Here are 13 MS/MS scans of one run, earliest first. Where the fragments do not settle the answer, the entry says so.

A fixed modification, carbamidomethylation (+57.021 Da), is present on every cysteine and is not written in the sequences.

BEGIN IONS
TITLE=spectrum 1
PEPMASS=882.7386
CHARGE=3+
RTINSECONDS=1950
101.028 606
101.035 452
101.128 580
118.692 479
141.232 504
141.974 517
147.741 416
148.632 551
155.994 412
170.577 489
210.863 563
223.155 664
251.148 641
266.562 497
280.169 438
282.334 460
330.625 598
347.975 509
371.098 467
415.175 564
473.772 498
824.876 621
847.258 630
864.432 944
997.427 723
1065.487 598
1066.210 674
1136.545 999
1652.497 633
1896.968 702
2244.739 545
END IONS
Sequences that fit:
1. HIEM(ox)SNTPAGPETQSVESDDTQKK with an M+1 precursor 60%
Peak assignments: 223.16 -> a2, 251.15 -> b2, 415.18 -> b7++, 824.88 -> y15++, 997.43 -> b9, 1136.55 -> y10

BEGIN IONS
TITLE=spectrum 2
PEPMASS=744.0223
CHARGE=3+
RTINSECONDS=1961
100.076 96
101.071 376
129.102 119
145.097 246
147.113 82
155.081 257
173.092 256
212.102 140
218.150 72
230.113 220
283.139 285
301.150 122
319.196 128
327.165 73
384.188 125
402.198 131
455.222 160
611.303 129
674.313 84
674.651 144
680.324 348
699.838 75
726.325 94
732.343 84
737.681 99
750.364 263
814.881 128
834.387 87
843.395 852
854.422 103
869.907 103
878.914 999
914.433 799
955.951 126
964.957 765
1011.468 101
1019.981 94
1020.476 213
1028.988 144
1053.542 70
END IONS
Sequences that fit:
1. ATQTAAGETSEEAKKDYETAK with an M+1 precursor 99%
Peak assignments: 101.07 -> Q immonium, 129.10 -> y1-H2O, 145.10 -> a2, 147.11 -> y1, 155.08 -> b2-H2O, 173.09 -> b2, 212.10 -> internal TQ-H2O, 218.15 -> y2, 230.11 -> internal TQ, 283.14 -> b3-H2O, 301.15 -> b3, 319.20 -> y3, 384.19 -> b4-H2O, 402.20 -> b4, 455.22 -> b5-H2O, 611.30 -> y5, 699.84 -> y12++, 726.33 -> y6, 737.68 -> precursor-H2O+++, 750.36 -> y13++, 814.88 -> y14++, 834.39 -> y15-H2O++, 843.40 -> y15++, 854.42 -> y7, 869.91 -> y16-H2O++, 878.91 -> y16++, 914.43 -> y17++, 964.96 -> y18++, 1019.98 -> y19-H2O++, 1020.48 -> y19-NH3++, 1028.99 -> y19++

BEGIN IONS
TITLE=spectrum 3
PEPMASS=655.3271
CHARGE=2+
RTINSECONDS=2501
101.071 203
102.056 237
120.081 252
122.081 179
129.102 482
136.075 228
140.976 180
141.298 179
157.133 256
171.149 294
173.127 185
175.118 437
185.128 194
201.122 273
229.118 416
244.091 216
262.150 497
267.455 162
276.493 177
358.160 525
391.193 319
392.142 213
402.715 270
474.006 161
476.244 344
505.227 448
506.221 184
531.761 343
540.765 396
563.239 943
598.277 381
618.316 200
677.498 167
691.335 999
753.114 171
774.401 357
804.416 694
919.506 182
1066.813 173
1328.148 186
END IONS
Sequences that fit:
1. LDEFIKGDESR with an M+1 precursor 99%
Peak assignments: 102.06 -> E immonium, 120.08 -> F immonium, 175.12 -> y1, 201.12 -> a2, 229.12 -> b2, 262.15 -> y2, 358.16 -> b3, 391.19 -> y3, 392.14 -> internal DEF, 402.72 -> y7++, 476.24 -> y8++, 505.23 -> b4, 506.22 -> y4, 531.76 -> y9-H2O++, 540.77 -> y9++, 563.24 -> y5, 598.28 -> y10++, 618.32 -> b5, 691.34 -> y6, 804.42 -> y7

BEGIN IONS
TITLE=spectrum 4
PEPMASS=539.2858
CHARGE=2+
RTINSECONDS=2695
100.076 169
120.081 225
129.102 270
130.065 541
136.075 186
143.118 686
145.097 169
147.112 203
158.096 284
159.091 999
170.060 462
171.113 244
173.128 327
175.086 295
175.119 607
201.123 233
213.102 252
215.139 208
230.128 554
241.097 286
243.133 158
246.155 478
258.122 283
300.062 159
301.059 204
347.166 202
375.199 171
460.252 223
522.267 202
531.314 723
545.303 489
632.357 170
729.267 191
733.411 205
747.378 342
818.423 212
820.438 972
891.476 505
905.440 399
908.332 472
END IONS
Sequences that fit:
1. WASTTPSLSK 90%
Peak assignments: 129.10 -> y1-H2O, 147.11 -> y1, 159.09 -> W immonium, 230.13 -> a2, 258.12 -> b2, 531.31 -> y5, 632.36 -> y6, 733.41 -> y7, 820.44 -> y8, 891.48 -> y9

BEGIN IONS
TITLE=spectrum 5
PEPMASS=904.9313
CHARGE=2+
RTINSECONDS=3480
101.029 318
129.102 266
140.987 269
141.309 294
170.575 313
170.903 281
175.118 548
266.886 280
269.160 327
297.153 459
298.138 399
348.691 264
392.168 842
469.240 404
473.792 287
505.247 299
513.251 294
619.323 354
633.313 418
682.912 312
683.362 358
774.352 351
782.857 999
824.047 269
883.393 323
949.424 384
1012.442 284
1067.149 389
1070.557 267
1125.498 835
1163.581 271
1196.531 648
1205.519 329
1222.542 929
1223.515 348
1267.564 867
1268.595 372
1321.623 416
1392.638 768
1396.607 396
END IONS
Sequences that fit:
1. GVSPAEAANQSYQLGCR with an M+1 precursor 90%
Peak assignments: 129.10 -> a2, 175.12 -> y1, 298.14 -> internal PAE, 392.17 -> y3, 505.25 -> y4, 633.31 -> y5, 774.35 -> y14-NH3++, 782.86 -> y14++, 883.39 -> y7, 1012.44 -> b11, 1125.50 -> y9, 1196.53 -> y10, 1267.56 -> y11, 1396.61 -> y12

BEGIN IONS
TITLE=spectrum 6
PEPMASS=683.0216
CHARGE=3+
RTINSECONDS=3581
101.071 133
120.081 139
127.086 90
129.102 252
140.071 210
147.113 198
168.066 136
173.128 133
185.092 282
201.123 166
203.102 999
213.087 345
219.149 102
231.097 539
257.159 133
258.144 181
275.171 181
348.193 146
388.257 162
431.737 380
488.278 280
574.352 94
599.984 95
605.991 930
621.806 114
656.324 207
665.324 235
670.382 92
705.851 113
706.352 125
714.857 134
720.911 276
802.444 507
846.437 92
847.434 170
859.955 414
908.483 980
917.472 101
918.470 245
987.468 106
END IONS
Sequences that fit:
1. TEPDYTQRPTSPVSVIQK with an M+1 precursor 99%
Peak assignments: 101.07 -> Q immonium, 129.10 -> y1-H2O, 147.11 -> y1, 185.09 -> internal SP, 203.10 -> a2, 213.09 -> b2-H2O, 231.10 -> b2, 257.16 -> y2-H2O, 258.14 -> y2-NH3, 275.17 -> y2, 388.26 -> y3, 574.35 -> y5, 605.99 -> y16+++, 670.38 -> y12++, 720.91 -> y13++, 802.44 -> y14++, 859.96 -> y15++, 908.48 -> y16++

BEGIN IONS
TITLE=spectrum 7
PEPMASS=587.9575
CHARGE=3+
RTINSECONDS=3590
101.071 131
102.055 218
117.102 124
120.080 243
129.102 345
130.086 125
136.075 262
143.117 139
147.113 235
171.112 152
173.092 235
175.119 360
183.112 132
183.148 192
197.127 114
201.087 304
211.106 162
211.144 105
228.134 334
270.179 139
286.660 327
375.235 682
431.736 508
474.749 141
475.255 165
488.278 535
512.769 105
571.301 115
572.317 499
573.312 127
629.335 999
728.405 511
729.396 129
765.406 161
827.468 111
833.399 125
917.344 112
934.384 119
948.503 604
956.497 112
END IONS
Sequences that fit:
1. AESFANNAEVVGPSNVR with an M+1 precursor 99%
Peak assignments: 102.06 -> E immonium, 120.08 -> F immonium, 173.09 -> a2, 175.12 -> y1, 201.09 -> b2, 286.66 -> y5++, 475.26 -> y4, 571.30 -> y11++, 572.32 -> y5, 629.34 -> y6, 728.41 -> y7, 827.47 -> y8, 934.38 -> b9, 956.50 -> y9

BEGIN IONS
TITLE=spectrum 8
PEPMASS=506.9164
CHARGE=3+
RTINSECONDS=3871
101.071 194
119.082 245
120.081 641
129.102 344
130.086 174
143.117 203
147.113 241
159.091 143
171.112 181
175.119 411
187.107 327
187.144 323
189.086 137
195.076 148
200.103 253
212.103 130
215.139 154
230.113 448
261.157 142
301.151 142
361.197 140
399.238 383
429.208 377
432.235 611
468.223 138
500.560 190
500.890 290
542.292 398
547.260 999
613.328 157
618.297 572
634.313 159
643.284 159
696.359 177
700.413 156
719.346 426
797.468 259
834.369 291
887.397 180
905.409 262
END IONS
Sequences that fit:
1. TQAQLAADTADAWR with an M+1 precursor 99%
Peak assignments: 101.07 -> Q immonium, 159.09 -> W immonium, 175.12 -> y1, 200.10 -> internal QA, 212.10 -> b2-H2O, 230.11 -> b2, 301.15 -> b3, 361.20 -> y2, 429.21 -> b4, 432.24 -> y3, 542.29 -> b5, 547.26 -> y4, 613.33 -> b6, 618.30 -> y5, 719.35 -> y6, 834.37 -> y7, 887.40 -> y8-H2O, 905.41 -> y8

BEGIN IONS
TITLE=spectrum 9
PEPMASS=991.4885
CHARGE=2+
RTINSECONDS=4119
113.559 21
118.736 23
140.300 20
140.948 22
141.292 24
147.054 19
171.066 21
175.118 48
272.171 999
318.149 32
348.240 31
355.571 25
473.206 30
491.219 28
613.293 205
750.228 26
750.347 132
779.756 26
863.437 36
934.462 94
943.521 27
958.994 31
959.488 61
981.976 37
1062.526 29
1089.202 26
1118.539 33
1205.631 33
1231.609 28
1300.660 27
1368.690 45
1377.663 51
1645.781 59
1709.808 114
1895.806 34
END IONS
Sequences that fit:
1. IETM(ox)LGDTAVAIHPEDPR with an M+1 precursor 99%
Peak assignments: 175.12 -> y1, 272.17 -> y2, 318.15 -> internal M(ox)LG, 473.21 -> b4-H2O, 491.22 -> b4, 613.29 -> y5, 750.35 -> y6, 863.44 -> y7, 934.46 -> y8, 958.99 -> precursor-CH4SO++, 959.49 -> precursor-CH4SO++ 13C, 981.98 -> precursor-H2O++, 1118.54 -> b11, 1205.63 -> y11, 1231.61 -> b12, 1368.69 -> b13, 1377.66 -> y13, 1709.81 -> b16

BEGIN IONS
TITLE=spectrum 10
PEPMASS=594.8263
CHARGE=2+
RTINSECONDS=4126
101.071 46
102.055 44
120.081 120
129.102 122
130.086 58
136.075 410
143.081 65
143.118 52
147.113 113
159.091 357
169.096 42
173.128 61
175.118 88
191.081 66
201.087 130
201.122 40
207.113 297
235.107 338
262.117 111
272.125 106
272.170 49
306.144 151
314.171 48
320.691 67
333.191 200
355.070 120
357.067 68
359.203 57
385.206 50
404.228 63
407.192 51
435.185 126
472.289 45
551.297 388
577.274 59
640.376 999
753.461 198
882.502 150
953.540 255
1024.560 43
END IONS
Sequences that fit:
1. YAAELPAISPR with an M+1 precursor 99%
Peak assignments: 102.06 -> E immonium, 136.08 -> Y immonium, 143.08 -> internal AA, 169.10 -> internal PA, 173.13 -> internal IS-CO, 175.12 -> y1, 201.09 -> internal AE, 201.12 -> internal IS, 207.11 -> a2, 235.11 -> b2, 272.13 -> internal AAE, 272.17 -> y2, 306.14 -> b3, 314.17 -> internal AEL, 320.69 -> y6++, 359.20 -> y3, 385.21 -> internal AAEL, 407.19 -> a4, 435.19 -> b4, 472.29 -> y4, 640.38 -> y6, 753.46 -> y7, 882.50 -> y8, 953.54 -> y9

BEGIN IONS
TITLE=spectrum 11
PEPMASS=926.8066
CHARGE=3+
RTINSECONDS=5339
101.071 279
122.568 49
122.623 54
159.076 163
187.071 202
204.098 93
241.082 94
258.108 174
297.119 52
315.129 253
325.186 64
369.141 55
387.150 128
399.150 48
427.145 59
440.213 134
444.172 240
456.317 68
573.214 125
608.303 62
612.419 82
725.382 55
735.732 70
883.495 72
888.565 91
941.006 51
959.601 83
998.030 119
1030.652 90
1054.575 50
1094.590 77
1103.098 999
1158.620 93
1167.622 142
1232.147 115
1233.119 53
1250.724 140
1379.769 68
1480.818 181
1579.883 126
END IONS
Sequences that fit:
1. DAQEEPLNDSVVTEGYAAYIRPVLK with an M+1 precursor 99%
Peak assignments: 101.07 -> Q immonium, 159.08 -> a2, 187.07 -> b2, 258.11 -> internal QE, 297.12 -> b3-H2O, 315.13 -> b3, 325.19 -> internal PLN, 369.14 -> internal QEE-H2O, 387.15 -> internal QEE, 427.15 -> b4-NH3, 440.21 -> internal PLND, 444.17 -> b4, 456.32 -> y4, 573.21 -> b5, 612.42 -> y5, 883.50 -> y16++, 888.57 -> y7, 941.01 -> y17++, 959.60 -> y8, 998.03 -> y18++, 1054.58 -> y19++, 1094.59 -> y20-NH3++, 1103.10 -> y20++, 1158.62 -> y21-H2O++, 1167.62 -> y21++, 1232.15 -> y22++, 1250.72 -> y11, 1379.77 -> y12, 1480.82 -> y13, 1579.88 -> y14

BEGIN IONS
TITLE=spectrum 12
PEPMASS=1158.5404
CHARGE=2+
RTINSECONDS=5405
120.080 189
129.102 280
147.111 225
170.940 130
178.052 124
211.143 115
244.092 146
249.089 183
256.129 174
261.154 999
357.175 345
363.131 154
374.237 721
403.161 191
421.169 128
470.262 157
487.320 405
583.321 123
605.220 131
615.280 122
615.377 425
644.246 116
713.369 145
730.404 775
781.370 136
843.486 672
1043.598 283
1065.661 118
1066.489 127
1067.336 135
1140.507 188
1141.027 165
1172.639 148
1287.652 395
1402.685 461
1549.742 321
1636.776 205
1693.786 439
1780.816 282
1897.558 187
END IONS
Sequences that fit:
1. ATTM(ox)NSGSFDDESIIDQLINK with an M+1 precursor 99%
Peak assignments: 120.08 -> F immonium, 129.10 -> y1-H2O, 147.11 -> y1, 244.09 -> internal DQ, 249.09 -> internal TM(ox), 256.13 -> b3-H2O, 261.15 -> y2, 357.18 -> b4-CH4SO, 363.13 -> internal TM(ox)N, 374.24 -> y3, 403.16 -> b4-H2O, 421.17 -> b4, 487.32 -> y4, 605.22 -> b6-NH3, 615.38 -> y5, 713.37 -> y6-NH3, 730.40 -> y6, 843.49 -> y7, 1043.60 -> y9, 1172.64 -> y10, 1287.65 -> y11, 1402.69 -> y12, 1549.74 -> y13, 1636.78 -> y14, 1693.79 -> y15, 1780.82 -> y16

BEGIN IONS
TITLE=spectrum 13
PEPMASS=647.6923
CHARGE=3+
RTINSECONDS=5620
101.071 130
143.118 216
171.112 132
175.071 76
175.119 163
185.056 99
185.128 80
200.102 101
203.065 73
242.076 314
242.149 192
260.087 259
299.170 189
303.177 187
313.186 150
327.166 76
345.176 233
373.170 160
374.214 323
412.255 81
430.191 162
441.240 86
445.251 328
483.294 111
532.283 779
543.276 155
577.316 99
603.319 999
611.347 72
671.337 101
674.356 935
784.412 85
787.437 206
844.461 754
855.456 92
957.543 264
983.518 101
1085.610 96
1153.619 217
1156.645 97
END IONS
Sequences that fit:
1. DSGIGIQLAQLGLAASAAGAR with an M+1 precursor 99%
Peak assignments: 101.07 -> Q immonium, 143.12 -> internal GI-CO, 171.11 -> internal GI, 175.07 -> a2, 175.12 -> y1, 185.06 -> b2-H2O, 185.13 -> internal LA, 200.10 -> internal AQ, 203.07 -> b2, 242.08 -> b3-H2O, 242.15 -> internal IQ, 260.09 -> b3, 299.17 -> internal GIQ, 303.18 -> y3, 313.19 -> internal QLA, 345.18 -> a4, 373.17 -> b4, 374.21 -> y4, 412.26 -> internal IGIQ, 430.19 -> b5, 445.25 -> y5, 532.28 -> y6, 543.28 -> b6, 603.32 -> y7, 671.34 -> b7, 674.36 -> y8, 784.41 -> b8, 787.44 -> y9, 844.46 -> y10, 855.46 -> b9, 957.54 -> y11, 983.52 -> b10, 1085.61 -> y12, 1153.62 -> b12, 1156.65 -> y13

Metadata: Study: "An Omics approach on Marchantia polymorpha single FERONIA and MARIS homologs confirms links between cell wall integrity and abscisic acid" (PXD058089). The sample analysed here came from Marchantia polymorpha. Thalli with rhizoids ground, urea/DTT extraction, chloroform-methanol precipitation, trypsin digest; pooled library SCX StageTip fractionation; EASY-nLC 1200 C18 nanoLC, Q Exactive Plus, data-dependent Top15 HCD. Experimental condition: run type: fraction series; material: thallus with rhizoids; pooled conditions: Tak-1, Tak-2, Mpfer-1, Mpmri-1; extract: strong cation exchange fractionation; fraction: SCX fraction 6. Cleaved with trypsin. Fragmentation: HCD; instrument: Q Exactive Plus.